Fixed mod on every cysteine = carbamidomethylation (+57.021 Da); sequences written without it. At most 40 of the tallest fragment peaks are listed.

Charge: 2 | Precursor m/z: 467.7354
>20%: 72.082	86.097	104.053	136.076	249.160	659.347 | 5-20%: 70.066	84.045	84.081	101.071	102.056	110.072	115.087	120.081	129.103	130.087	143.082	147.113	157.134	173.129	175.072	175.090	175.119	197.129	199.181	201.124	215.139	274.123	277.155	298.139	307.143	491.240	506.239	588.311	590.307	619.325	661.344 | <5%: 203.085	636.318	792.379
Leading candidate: AAMAVANMR
ID confidence: 0.99
Lower-ranked matches: none
Modifications: none | Theoretical neutral mass: 933.4524 Da | Precursor mass error: +4.1 ppm | Share of listed intensity explained: 26% | Backbone bonds with an ion: 5 of 8 | Measured neutral mass: 933.456 Da | Order not fixed by the main ion series: A6-M8
Peak identities: Imm-V at 72.082, Imm-M at 104.053, a2+ at 115.087, b2+ at 143.082, y1+ at 175.119, b3+ at 274.123, y4+ at 491.240, y5+ at 590.307, y6+ at 661.344, y7+ at 792.379

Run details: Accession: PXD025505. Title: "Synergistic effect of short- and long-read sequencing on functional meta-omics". The digesting enzyme was trypsin. Note that the instrument was Q Exactive HF.